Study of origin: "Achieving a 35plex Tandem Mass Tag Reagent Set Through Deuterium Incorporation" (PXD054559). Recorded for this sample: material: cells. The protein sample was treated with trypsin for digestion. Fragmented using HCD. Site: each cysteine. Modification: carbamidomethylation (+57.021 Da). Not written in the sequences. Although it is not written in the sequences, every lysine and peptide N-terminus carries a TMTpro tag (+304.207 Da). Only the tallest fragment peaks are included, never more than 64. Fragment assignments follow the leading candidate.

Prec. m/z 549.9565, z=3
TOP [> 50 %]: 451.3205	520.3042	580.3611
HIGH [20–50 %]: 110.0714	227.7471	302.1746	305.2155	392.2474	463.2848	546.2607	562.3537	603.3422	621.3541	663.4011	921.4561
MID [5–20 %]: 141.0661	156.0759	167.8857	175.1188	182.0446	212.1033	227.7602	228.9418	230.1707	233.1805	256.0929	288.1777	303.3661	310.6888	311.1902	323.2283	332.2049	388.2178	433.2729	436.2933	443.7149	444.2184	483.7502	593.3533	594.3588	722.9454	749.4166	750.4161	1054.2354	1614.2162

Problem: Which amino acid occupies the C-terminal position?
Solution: Lysine [K].

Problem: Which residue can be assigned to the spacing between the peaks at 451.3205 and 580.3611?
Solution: The spacing of 129.0406 matches glutamate (E), whose residue mass is 129.0426.

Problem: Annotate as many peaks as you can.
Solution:
  451.3205 y1
  580.3611 y2
  392.2474 b1
  463.2848 b2
  520.3042 b3
  621.3541 b4
  749.4166 b5
  921.4561 b7
  562.3537 y2-H2O
  663.4011 y3-CH4SO
  603.3422 b4-H2O
  305.2155 intact tag

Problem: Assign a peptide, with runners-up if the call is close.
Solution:
#1 SAGTQGDM[+15.9949]EK	99%

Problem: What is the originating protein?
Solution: Neuralized-like protein 4 (NEURL4, Q96JN8), residues 1303 to 1312.

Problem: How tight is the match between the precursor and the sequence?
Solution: The mass error is +2.8 ppm, as the calculated m/z is 549.9550.